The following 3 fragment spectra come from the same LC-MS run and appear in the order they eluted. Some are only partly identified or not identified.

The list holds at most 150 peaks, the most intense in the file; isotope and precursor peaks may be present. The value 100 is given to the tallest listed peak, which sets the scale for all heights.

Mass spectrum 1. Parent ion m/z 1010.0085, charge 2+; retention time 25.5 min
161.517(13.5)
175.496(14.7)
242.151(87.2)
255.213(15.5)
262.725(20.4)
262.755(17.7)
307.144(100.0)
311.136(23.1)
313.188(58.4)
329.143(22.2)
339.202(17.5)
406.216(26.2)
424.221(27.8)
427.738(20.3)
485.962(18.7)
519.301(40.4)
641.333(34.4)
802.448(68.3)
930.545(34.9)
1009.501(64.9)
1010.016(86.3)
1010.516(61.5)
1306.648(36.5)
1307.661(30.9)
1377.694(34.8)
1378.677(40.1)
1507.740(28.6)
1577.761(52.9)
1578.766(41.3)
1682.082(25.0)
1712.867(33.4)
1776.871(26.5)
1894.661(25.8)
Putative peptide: GALAQAEAC(+57.02)TDKPSVLVC(+57.02)K via the M+1 peak
Confidence: high
Modifications: carbamidomethylation on C9 and carbamidomethylation on C18; Source protein: Transketolase, thiamine diphosphate binding domain protein (HMP0721_1323, E6MH38); Precursor neutral mass: 2018.002 Da (M+1 peak); Stretches of unproven order: G1-L3, A6-E7, C9-D11, P13-V15, C18-K19
Interpreted peaks: 242.15 -> b3 | 307.14 -> y2 | 313.19 -> b4 | 406.22 -> y3 | 424.22 -> b5-NH3 | 519.30 -> y4 | 641.33 -> b7 | 802.45 -> y7 | 930.55 -> y8 | 1306.65 -> y11 | 1307.66 -> y11 iso1 | 1377.69 -> y12 | 1577.76 -> y14 | 1578.77 -> y14 iso1 | 1776.87 -> y16

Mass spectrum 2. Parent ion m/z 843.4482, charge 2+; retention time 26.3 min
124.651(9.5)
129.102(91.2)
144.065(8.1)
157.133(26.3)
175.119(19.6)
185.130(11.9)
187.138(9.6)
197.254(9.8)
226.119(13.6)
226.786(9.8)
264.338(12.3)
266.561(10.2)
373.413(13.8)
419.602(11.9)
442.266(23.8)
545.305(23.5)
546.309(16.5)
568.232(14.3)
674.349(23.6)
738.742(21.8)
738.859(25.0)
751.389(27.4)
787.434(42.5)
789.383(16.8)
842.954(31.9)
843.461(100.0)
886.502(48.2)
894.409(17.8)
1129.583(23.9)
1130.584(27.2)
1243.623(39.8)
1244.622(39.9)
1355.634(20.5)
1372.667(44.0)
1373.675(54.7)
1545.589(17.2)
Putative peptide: ALKENNEVIEGLAER via the M+1 peak
Confidence: fairly high
Modifications: none; Source protein: DNA-directed RNA polymerase subunit beta' (rpoC, E6MHM8); Precursor neutral mass: 1684.882 Da (M+1 peak); Stretches of unproven order: A1-L2, N6-E7, G11-E14
Interpreted peaks: 157.13 -> a2 | 175.12 -> y1 | 185.13 -> b2 | 442.27 -> b4 | 545.31 -> y5 | 546.31 -> y5 iso1 | 674.35 -> y6 | 787.43 -> y7 | 886.50 -> y8 | 1129.58 -> y10 | 1130.58 -> y10 iso1 | 1243.62 -> y11 | 1244.62 -> y11 iso1 | 1355.63 -> y12-NH3 | 1372.67 -> y12 | 1373.68 -> y12 iso1

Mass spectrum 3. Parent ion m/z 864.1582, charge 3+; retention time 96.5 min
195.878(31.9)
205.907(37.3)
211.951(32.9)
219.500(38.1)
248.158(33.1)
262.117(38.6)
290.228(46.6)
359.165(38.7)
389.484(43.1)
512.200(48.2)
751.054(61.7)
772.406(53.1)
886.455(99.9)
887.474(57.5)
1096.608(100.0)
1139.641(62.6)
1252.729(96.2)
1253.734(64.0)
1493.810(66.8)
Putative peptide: KGGITVSGGEPLLQIEFLLELFTK via the M+1 peak
Confidence: low
Precursor neutral mass: 2589.453 Da (M+1 peak)
Interpreted peaks: 248.16 -> y2 | 886.46 -> b10 | 1096.61 -> b12 | 1139.64 -> y9 | 1252.73 -> y10 | 1253.73 -> y10 iso1

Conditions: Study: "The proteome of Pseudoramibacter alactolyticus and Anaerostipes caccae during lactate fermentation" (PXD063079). Organisms in this study: Anaerostipes caccae and Pseudoramibacter alactolyticus. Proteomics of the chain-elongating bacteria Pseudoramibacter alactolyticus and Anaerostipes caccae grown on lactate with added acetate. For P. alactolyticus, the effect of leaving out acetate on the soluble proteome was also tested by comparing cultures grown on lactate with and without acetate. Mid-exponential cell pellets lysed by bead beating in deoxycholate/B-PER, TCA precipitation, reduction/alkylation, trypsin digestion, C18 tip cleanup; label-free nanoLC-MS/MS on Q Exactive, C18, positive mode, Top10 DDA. Sample conditions: material: cells; time: mid-exponential phase. Digestion: trypsin. Which instrument and fragmentation? Q Exactive and HCD.